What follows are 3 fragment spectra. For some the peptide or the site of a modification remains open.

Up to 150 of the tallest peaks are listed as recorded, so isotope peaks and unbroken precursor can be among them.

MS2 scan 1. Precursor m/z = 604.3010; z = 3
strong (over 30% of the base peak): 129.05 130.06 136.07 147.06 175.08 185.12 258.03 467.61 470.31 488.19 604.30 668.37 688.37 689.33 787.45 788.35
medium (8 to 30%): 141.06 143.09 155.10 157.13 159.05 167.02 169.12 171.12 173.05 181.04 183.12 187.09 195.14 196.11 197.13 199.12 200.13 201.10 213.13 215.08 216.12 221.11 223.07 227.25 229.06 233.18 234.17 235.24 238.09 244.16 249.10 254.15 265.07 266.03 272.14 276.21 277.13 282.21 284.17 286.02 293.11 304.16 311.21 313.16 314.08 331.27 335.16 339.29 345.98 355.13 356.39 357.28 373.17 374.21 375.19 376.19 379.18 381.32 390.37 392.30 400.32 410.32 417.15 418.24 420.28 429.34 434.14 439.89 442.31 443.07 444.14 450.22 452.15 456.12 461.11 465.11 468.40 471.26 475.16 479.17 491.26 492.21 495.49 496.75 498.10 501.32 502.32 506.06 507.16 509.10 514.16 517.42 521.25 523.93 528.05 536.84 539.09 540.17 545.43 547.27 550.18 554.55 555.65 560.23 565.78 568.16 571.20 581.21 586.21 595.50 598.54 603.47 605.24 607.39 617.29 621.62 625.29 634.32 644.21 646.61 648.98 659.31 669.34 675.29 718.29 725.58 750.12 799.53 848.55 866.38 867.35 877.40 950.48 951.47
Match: KLLDM[+15.9949]S[+79.9663]TYGNILFAK at M+1 [possible]; else KLLDM[+15.9949]ST[+79.9663]YGNILFAK at M+1 [unlikely]; else KLLDM[+15.9949]STY[+79.9663]GNILFAK at M+1 [unlikely]
Positional isomers that this scan does not fully resolve.
Assigned peaks for the first candidate: y1-H2O = 129.05, Y immonium = 136.07, y1 = 147.06, b4 = 470.31, b4 iso1 = 471.26, b5 = 617.29

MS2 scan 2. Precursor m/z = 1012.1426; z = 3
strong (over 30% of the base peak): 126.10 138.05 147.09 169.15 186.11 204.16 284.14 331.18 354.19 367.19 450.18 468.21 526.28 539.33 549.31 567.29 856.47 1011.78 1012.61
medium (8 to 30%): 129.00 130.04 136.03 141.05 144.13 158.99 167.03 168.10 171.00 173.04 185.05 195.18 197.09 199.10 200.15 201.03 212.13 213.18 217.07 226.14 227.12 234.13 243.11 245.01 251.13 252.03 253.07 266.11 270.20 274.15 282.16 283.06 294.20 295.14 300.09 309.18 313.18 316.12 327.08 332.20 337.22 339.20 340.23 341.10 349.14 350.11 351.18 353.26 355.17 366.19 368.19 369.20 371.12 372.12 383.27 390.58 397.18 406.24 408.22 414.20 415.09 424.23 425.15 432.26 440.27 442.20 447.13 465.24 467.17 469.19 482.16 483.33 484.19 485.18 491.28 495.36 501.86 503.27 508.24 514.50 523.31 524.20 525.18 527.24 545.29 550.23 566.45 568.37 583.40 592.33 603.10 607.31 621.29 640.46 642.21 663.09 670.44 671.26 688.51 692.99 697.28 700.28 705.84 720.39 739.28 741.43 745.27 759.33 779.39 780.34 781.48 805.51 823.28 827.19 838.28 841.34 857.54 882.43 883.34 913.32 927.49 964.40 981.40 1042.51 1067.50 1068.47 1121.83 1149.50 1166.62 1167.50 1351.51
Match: unidentified

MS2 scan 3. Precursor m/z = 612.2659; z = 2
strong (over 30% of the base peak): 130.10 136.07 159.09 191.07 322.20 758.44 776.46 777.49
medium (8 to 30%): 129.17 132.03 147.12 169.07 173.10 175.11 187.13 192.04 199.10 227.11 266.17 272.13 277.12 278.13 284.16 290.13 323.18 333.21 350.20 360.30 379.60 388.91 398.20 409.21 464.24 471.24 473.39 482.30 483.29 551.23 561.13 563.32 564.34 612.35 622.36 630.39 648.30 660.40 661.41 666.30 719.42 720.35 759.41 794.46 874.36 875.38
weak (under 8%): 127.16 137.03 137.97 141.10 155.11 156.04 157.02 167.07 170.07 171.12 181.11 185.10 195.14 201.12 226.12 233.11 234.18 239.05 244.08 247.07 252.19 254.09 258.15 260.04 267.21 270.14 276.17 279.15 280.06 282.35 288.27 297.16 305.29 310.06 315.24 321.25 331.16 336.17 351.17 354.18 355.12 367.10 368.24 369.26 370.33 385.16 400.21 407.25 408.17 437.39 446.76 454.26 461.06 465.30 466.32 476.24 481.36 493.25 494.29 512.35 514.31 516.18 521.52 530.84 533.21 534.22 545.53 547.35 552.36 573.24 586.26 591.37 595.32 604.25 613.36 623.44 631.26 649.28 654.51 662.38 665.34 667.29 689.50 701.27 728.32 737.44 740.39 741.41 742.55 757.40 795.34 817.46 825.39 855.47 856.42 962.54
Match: YWGPAS[+79.9663]PTHK [confident]
Assigned peaks: y1-H2O = 129.17, y1-NH3 = 130.10, y1 = 147.12, W immonium = 159.09, y2-H2O = 266.17, y2 = 284.16, a2 = 322.20, b2 = 350.20, b2 iso1 = 351.17, y3 = 385.16, b3 = 407.25, y7++ = 409.21, y4-H2O = 464.24, a4 = 476.24, y4 = 482.30, y4 iso1 = 483.29, y5-H3PO4 = 551.23, y5-H3PO4 iso1 = 552.36, precursor-H3PO4++ = 563.32, y6-H3PO4 = 622.36, y6-H3PO4 iso1 = 623.44, y7-H3PO4 = 719.42, y6 = 720.35, y8-H3PO4 = 776.46, y8-H3PO4 iso1 = 777.49, y7 = 817.46, y8 = 874.36, y8 iso1 = 875.38, y9-H3PO4 = 962.54

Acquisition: Species of origin: Mus musculus. Source instrument: Orbitrap Fusion Lumos. MS2 resolution: low (0.5 m/z tolerance).